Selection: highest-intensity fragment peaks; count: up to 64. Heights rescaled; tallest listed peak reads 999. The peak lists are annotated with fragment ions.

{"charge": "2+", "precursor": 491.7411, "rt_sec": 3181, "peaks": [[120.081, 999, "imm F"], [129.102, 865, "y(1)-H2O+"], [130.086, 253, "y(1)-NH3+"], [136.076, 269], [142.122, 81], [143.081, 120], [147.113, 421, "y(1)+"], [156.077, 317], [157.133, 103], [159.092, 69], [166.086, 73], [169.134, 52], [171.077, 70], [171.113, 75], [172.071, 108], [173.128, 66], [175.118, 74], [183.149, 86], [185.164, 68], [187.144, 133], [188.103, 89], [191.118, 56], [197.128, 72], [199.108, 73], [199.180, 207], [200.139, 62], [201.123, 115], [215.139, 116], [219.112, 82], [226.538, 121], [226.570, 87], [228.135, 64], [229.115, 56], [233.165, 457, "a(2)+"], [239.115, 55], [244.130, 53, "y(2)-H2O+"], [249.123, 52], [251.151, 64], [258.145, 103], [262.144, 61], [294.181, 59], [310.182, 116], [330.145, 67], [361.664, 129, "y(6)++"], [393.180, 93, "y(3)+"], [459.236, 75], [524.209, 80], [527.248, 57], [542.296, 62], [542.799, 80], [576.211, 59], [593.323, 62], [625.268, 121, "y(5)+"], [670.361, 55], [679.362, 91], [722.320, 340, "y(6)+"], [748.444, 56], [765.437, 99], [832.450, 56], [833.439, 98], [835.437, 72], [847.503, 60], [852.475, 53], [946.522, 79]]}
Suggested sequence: FIPTMMDK (confidence 0.98)
Explained intensity: 44%
Species: Fervidobacterium pennivorans
Residues whose order the peaks leave open: F1-I2, T4-M5, M6-D7

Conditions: The sample derives from Fervidobacterium pennivorans DSM 9078. Recorded for this sample: strain: DSM 9078; genome: CP003260. Protein digestion was performed with trypsin. Source instrument: Orbitrap Exploris 480.